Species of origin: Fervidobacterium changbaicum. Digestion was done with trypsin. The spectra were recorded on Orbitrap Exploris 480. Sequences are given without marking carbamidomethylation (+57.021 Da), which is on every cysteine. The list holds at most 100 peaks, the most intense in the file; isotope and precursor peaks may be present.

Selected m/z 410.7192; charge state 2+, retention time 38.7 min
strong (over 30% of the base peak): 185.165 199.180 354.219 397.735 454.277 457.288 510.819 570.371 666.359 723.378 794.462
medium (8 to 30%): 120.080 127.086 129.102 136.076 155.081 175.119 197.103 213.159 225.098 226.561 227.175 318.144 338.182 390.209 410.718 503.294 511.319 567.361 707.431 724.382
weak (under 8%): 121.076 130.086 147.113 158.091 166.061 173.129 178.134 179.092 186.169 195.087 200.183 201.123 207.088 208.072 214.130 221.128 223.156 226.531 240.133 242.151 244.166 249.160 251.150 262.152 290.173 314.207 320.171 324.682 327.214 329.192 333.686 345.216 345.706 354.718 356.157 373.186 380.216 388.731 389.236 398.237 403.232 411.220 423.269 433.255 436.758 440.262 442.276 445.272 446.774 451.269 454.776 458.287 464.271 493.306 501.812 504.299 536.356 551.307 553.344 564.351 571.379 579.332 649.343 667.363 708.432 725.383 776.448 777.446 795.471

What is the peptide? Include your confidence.
PGYIQSR [very high, 99%]

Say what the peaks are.
723.378 is y6, 666.359 is y5, 724.382 is y6 13C, 155.081 is b2, 136.076 is immonium Y, 503.294 is y4, 390.209 is y3, 127.086 is a2, 318.144 is b3, 175.119 is y1, 410.718 is parent^2, 667.363 is y5 13C, 262.152 is y2, 411.220 is parent^2 13C, 725.383 is y6 13C2, 504.299 is y4 13C, 373.186 is y3-NH3, 158.091 is y1-NH3